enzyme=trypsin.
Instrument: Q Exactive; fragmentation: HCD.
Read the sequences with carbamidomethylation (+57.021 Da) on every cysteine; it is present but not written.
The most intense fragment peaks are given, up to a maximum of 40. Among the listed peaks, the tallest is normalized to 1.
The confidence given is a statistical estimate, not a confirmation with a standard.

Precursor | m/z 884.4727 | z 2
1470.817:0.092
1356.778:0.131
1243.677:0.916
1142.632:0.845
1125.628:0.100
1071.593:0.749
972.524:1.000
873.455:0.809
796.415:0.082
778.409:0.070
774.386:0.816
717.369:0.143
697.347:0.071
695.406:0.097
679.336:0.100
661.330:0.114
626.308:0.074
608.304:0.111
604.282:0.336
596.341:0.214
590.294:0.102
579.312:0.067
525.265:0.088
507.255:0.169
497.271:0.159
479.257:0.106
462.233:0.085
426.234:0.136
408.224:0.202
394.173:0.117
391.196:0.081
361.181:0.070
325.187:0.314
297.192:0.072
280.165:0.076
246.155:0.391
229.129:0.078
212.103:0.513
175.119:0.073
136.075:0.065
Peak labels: [(175.119, "y1"), (246.155, "y2"), (361.181, "y3"), (604.282, "y5"), (717.369, "y6"), (774.386, "y7"), (873.455, "y8"), (972.524, "y9"), (1071.593, "y10"), (1142.632, "y11"), (1243.677, "y12"), (1356.778, "y13"), (1470.817, "y14"), (525.265, "b5"), (626.308, "b6"), (697.347, "b7"), (796.415, "b8"), (229.129, "y2-NH3"), (394.173, "b4-H2O"), (507.255, "b5-H2O"), (608.304, "b6-H2O"), (679.336, "b7-H2O"), (778.409, "b8-H2O"), (497.271, "a5"), (212.103, "internal PN"), (325.187, "internal PNL"), (426.234, "internal PNLT"), (596.341, "internal PNLTAV")]
Shortlist:
1. EAPNLTAVVVGLGWDAR, almost certain, 99%
Molecular formula: C79H126N22O24
Monoisotopic mass: 1766.9315 Da
Precursor error: -0.4 ppm
Explained intensity: 88%
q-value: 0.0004
Precursor neutral mass: 1766.931 Da
Order taken from the database: E1-P3, G13-W14